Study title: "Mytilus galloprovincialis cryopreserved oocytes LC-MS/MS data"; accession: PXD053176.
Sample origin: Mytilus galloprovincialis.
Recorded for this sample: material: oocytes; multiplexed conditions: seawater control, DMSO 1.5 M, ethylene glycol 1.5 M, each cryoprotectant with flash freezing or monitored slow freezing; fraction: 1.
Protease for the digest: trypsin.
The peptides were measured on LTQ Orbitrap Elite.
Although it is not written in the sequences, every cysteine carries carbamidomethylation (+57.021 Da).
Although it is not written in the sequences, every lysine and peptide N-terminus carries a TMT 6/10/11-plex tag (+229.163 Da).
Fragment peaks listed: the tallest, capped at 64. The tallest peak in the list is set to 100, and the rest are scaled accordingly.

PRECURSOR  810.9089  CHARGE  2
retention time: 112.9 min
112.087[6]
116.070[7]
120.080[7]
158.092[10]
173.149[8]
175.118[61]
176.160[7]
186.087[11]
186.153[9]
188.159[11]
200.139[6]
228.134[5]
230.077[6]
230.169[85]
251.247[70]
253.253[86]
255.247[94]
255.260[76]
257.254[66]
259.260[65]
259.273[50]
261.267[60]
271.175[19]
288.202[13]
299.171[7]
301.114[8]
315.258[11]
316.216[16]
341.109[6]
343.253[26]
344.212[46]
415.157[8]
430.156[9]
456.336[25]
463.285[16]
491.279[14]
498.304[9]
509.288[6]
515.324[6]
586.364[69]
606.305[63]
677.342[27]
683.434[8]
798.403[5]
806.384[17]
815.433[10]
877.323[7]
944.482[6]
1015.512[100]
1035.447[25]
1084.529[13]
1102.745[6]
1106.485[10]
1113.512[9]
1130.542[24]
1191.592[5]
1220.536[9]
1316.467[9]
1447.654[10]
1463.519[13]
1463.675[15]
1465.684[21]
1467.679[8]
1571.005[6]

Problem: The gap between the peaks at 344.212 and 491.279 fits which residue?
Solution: The gap is 147.067, which matches phenylalanine (F), residue mass 147.068.

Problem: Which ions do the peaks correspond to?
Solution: y1 at 175.118, y2 at 288.202, y4 at 515.324, y5 at 586.364, y7 at 815.433, y8 at 944.482, y9 at 1015.512, y10 at 1130.542, b1 at 344.212, b2 at 491.279, b3 at 606.305, b4 at 677.342, b5 at 806.384, b7 at 1035.447, b8 at 1106.485, b9 at 1220.536, y1-NH3 at 158.092, y2-NH3 at 271.175, y4-NH3 at 498.304, y7-NH3 at 798.403, y10-NH3 at 1113.512, a1 at 316.216, a2 at 463.285, ANI internal at 299.171, NDA internal at 301.114, NDAN internal at 415.157, N[Deamidated]AEN internal at 430.156, imm R-NH3 at 112.087, imm F at 120.080, whole tag at 230.169

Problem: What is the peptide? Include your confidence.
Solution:
* NFN[Deamidated]AENDANILR, probability 99%

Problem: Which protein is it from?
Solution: Annexin (MGAL_10B077544, A0A8B6CAA6), residues 168 to 179.

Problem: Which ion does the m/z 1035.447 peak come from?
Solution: The m/z 1035.447 peak is b7, meaning the first 7 residues (NFNAEND), charge 1+.

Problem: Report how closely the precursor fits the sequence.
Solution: Expected m/z 810.9126; deviation -4.6 ppm.